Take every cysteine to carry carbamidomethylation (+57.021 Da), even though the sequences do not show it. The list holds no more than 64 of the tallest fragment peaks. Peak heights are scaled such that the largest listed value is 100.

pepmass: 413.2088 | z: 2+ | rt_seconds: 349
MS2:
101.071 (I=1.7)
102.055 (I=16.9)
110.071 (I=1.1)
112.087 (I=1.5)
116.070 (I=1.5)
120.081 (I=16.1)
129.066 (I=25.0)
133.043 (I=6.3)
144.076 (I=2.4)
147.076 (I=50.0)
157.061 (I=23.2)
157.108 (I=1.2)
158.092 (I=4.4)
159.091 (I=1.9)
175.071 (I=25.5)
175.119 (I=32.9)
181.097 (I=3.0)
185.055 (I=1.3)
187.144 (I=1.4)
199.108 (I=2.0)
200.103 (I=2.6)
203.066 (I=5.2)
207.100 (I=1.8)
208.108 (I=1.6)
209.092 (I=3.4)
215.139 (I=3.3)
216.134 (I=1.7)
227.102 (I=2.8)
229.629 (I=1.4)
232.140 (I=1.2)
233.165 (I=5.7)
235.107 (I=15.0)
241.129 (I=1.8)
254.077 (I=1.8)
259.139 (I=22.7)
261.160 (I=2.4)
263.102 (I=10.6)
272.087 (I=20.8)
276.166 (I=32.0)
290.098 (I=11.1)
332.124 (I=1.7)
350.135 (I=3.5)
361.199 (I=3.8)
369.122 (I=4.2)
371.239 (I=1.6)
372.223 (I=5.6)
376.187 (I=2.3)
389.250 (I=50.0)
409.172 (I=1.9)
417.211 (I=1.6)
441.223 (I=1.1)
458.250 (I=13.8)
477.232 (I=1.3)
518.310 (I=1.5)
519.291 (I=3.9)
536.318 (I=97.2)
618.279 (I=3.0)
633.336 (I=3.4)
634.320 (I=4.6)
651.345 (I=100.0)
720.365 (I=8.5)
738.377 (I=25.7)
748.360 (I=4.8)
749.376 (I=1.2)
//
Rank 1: SSDFITR [0.99]
Chemical formula: C35H56N10O13; Error: +0.3 ppm; Intensity explained: 84%; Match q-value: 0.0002; Measured neutral mass: 824.403 Da; Order not fixed by the main ion series: none
Fragment annotation: 112.087 = imm. R-NH3, 120.081 = imm. F, 147.076 = a(2)+, 157.061 = b(2)-H2O+, 157.108 = y(1)-H2O+, 158.092 = y(1)-NH3+, 175.071 = b(2)+, 175.119 = y(1)+, 185.055 = SD-H2O internal, 187.144 = IT-CO internal, 203.066 = SD internal, 215.139 = IT internal, 233.165 = FI-CO internal, 235.107 = DF-CO internal, 259.139 = y(2)-NH3+, 261.160 = FI internal, 263.102 = DF internal, 272.087 = b(3)-H2O+, 276.166 = y(2)+, 290.098 = b(3)+, 332.124 = SDF-H2O internal, 350.135 = SDF internal, 371.239 = y(3)-H2O+, 372.223 = y(3)-NH3+, 376.187 = DFI internal, 389.250 = y(3)+, 477.232 = DFIT internal, 518.310 = y(4)-H2O+, 519.291 = y(4)-NH3+, 536.318 = y(4)+, 633.336 = y(5)-H2O+, 634.320 = y(5)-NH3+, 651.345 = y(5)+, 720.365 = y(6)-H2O+, 738.377 = y(6)+

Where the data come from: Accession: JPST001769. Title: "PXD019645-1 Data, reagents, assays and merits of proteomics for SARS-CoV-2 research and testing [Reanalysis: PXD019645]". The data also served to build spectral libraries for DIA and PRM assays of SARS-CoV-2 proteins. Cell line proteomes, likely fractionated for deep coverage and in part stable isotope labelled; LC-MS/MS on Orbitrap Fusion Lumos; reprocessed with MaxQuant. The digestion used trypsin. The spectra were recorded on Orbitrap Fusion Lumos.